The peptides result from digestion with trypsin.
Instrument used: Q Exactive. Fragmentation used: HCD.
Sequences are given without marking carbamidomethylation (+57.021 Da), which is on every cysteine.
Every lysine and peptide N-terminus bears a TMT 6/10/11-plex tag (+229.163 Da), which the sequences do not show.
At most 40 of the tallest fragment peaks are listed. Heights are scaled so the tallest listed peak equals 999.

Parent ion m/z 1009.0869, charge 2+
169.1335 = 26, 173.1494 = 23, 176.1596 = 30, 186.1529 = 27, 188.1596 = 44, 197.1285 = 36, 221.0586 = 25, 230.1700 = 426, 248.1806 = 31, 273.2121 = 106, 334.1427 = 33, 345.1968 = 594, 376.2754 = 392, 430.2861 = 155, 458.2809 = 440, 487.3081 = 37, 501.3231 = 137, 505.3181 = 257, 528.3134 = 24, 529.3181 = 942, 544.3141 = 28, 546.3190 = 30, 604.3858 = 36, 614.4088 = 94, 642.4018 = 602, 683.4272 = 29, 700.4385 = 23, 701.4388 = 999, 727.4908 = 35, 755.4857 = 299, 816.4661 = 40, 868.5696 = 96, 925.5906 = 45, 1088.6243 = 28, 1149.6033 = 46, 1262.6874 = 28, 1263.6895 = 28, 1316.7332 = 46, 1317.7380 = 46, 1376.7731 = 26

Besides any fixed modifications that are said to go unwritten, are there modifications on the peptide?
Yes, namely dioxidation on M8.

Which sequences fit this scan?
DLAILLGM[Dioxidation]LDPVEK
Estimated confidence: 90%

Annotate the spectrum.
ion	m/z
y1	376.2754
y2	505.3181
y3	604.3858
y4	701.4388
y5	816.4661
y8	1149.6033
y9	1262.6874
b1	345.1968
b2	458.2809
b3	529.3181
b4	642.4018
b5	755.4857
b6	868.5696
b7	925.5906
b8	1088.6243
b10	1316.7332
y2-H2O	487.3081
y4-H2O	683.4272
a2	430.2861
a3	501.3231
a4	614.4088
a5	727.4908
internal-PV-CO	169.1335
internal-PV	197.1285
internal-GM[Dioxidation]	221.0586
internal-LGM[Dioxidation]	334.1427
whole tag	230.1700
y9 isotope	1263.6895
b10 isotope	1317.7380

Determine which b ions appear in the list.
b1, b2, b3, b4, b5, b6, b7, b8 and b10.